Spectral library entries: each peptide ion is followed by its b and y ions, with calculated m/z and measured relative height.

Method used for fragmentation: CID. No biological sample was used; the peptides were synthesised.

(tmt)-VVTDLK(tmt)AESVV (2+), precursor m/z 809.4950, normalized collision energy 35
<pre>
329.239 [18] "b1"
428.307 [13] "b2"
529.355 [5] "b3"
557.865 [28] "b6²⁺"
593.384 [22] "b7²⁺"
644.382 [77] "b4"
645.379 [14] "y10²⁺"
657.905 [90] "b8²⁺"
701.421 [100] "b9²⁺"
750.956 [69] "b10²⁺"
757.466 [7] "b5"
861.524 [9] "y6"
974.608 [52] "y7"
1089.635 [7] "y8"
1114.724 [2] "b6"
1185.761 [1] "b7"
1190.683 [16] "y9"
1289.751 [23] "y10"
1314.803 [1] "b8"
</pre>

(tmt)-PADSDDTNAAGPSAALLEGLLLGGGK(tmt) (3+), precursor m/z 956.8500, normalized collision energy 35
<pre>
330.716 [6] "y5²⁺"
376.276 [51] "y1"
387.258 [3] "y6²⁺"
398.260 [6] "b2"
433.297 [26] "y2"
443.800 [11] "y7²⁺"
472.311 [9] "y8²⁺"
490.319 [69] "y3"
513.287 [11] "b3"
536.832 [6] "y9²⁺"
547.340 [100] "y4"
593.374 [11] "y10²⁺"
600.319 [9] "b4"
649.916 [23] "y11²⁺"
660.424 [54] "y5"
685.434 [11] "y12²⁺"
715.346 [20] "b5"
720.953 [14] "y13²⁺"
764.469 [11] "y14²⁺"
773.508 [34] "y6"
812.995 [23] "y15²⁺"
830.373 [54] "b6"
841.506 [26] "y16²⁺"
886.592 [20] "y7"
912.543 [83] "y18²⁺"
943.614 [26] "y8"
969.565 [6] "y19²⁺"
1020.089 [11] "y20²⁺"
1045.464 [31] "b8"
1072.656 [29] "y9"
1077.602 [23] "y21²⁺"
1116.501 [23] "b9"
1135.115 [14] "y22²⁺"
1178.631 [9] "y23²⁺"
1185.740 [20] "y10"
1187.538 [49] "b10"
1236.145 [9] "y24²⁺"
1244.559 [17] "b11"
1271.664 [20] "y25²⁺"
1298.824 [40] "y11"
1341.612 [3] "b12"
1369.862 [11] "y12"
1440.899 [11] "y13"
1499.681 [9] "b14"
1527.931 [3] "y14"
1570.718 [11] "b15"
1683.802 [14] "b16"
1796.886 [6] "b17"
</pre>

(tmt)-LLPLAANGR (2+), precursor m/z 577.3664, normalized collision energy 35
<pre>
175.119 [1] "y1"
232.140 [1] "y2"
343.254 [46] "b1"
346.183 [1] "y3"
349.701 [1] "y7²⁺"
417.220 [2] "y4"
456.338 [62] "b2"
488.258 [4] "y5"
553.391 [1] "b3"
601.342 [3] "y6"
666.475 [14] "b4"
698.394 [100] "y7"
737.512 [19] "b5"
808.549 [11] "b6"
811.478 [44] "y8"
922.592 [6] "b7"
979.614 [6] "b8"
</pre>

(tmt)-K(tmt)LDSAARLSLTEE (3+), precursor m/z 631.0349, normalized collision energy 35
<pre>
294.218 [6] "b1²⁺"
350.760 [5] "b2²⁺"
378.151 [1] "y3"
408.273 [100] "b3²⁺"
451.789 [5] "b4²⁺"
487.308 [4] "b5²⁺"
495.267 [3] "y9²⁺"
522.826 [6] "b6²⁺"
538.783 [13] "y10²⁺"
578.267 [2] "y5"
600.877 [5] "b7²⁺"
657.419 [4] "b8²⁺"
700.512 [5] "b2"
757.477 [5] "b10²⁺"
808.001 [15] "b11²⁺"
815.539 [4] "b3"
847.452 [2] "y7"
872.522 [18] "b12²⁺"
918.489 [2] "y8"
989.526 [3] "y9"
1076.558 [30] "y10"
1191.585 [3] "y11"
1304.669 [2] "y12"
</pre>

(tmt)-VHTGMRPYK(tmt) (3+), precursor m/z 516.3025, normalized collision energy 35
<pre>
188.642 [1] "y1²⁺"
233.652 [4] "b2²⁺"
284.176 [1] "b3²⁺"
312.687 [14] "b4²⁺"
318.700 [15] "y3²⁺"
329.239 [19] "b1"
376.276 [27] "y1"
378.207 [4] "b5²⁺"
396.750 [1] "y4²⁺"
456.258 [81] "b6²⁺"
462.270 [3] "y5²⁺"
466.298 [16] "b2"
490.781 [12] "y6²⁺"
504.784 [14] "b7²⁺"
539.339 [11] "y2"
541.305 [11] "y7²⁺"
567.345 [7] "b3"
586.316 [8] "b8²⁺"
609.834 [74] "y8²⁺"
624.367 [5] "b4"
636.392 [100] "y3"
755.407 [7] "b5"
911.508 [3] "b6"
</pre>

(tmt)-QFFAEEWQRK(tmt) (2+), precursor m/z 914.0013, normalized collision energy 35
<pre>
358.229 [41] "b1"
376.276 [48] "y1"
488.282 [7] "y5²⁺"
505.297 [36] "b2"
532.377 [10] "y2"
552.804 [2] "y6²⁺"
588.322 [6] "y7²⁺"
652.366 [53] "b3"
660.435 [11] "y3"
661.856 [5] "y8²⁺"
723.403 [32] "b4"
726.367 [25] "b9²⁺"
735.391 [100] "y9²⁺"
846.515 [79] "y4"
852.445 [71] "b5"
975.557 [58] "y5"
981.488 [59] "b6"
1104.600 [25] "y6"
1167.567 [13] "b7"
1175.637 [42] "y7"
1295.626 [12] "b8"
1322.705 [36] "y8"
1451.727 [25] "b9"
1469.774 [59] "y9"
</pre>

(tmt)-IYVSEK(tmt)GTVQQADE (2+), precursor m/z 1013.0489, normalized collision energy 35
<pre>
343.254 [6] "b1"
462.183 [1] "y4"
506.318 [8] "b2"
590.242 [4] "y5"
605.386 [5] "b3"
668.897 [10] "b8²⁺"
692.418 [3] "b4"
710.859 [2] "y11²⁺"
718.432 [13] "b9²⁺"
760.394 [2] "y12²⁺"
782.461 [28] "b10²⁺"
790.358 [6] "y7"
821.461 [7] "b5"
841.925 [1] "y13²⁺"
846.490 [19] "b11²⁺"
847.379 [32] "y8"
882.009 [27] "b12²⁺"
939.522 [100] "b13²⁺"
1178.719 [8] "b6"
1204.637 [6] "y9"
1235.740 [2] "b7"
1333.680 [2] "y10"
1336.788 [4] "b8"
1420.712 [7] "y11"
1435.856 [6] "b9"
1519.780 [4] "y12"
1563.915 [4] "b10"
1682.844 [5] "y13"
</pre>

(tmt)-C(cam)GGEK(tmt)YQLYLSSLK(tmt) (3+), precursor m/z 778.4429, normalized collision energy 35
<pre>
376.276 [20] "y1"
390.201 [4] "b1"
447.222 [2] "b2"
489.360 [15] "y2"
495.776 [7] "b5²⁺"
504.244 [3] "b3"
576.392 [22] "y3"
577.307 [18] "b6²⁺"
633.286 [11] "b4"
641.337 [100] "b7²⁺"
663.424 [58] "y4"
697.879 [87] "b8²⁺"
779.410 [4] "b9²⁺"
835.952 [61] "b10²⁺"
851.021 [13] "y10²⁺"
879.468 [27] "b11²⁺"
915.542 [3] "y11²⁺"
922.984 [12] "b12²⁺"
939.571 [34] "y6"
944.053 [3] "y12²⁺"
972.564 [17] "y13²⁺"
979.526 [7] "b13²⁺"
990.544 [2] "b5"
1052.655 [35] "y7"
1153.608 [3] "b6"
1180.714 [6] "y8"
1281.666 [2] "b7"
1343.777 [2] "y9"
1394.750 [1] "b8"
</pre>

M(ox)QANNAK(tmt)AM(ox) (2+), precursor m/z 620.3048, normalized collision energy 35
<pre>
237.090 [12] "y2"
276.101 [16] "b2"
347.138 [17] "b3"
390.218 [3] "y5²⁺"
447.239 [4] "y6²⁺"
461.181 [16] "b4"
482.758 [9] "y7²⁺"
502.263 [30] "b7²⁺"
537.782 [100] "b8²⁺"
546.787 [13] "y8²⁺"
575.224 [27] "b5"
594.348 [51] "y3"
646.261 [13] "b6"
665.385 [25] "y4"
779.428 [25] "y5"
893.471 [45] "y6"
964.508 [38] "y7"
1003.519 [13] "b7"
1074.556 [43] "b8"
1092.567 [2] "y8"
</pre>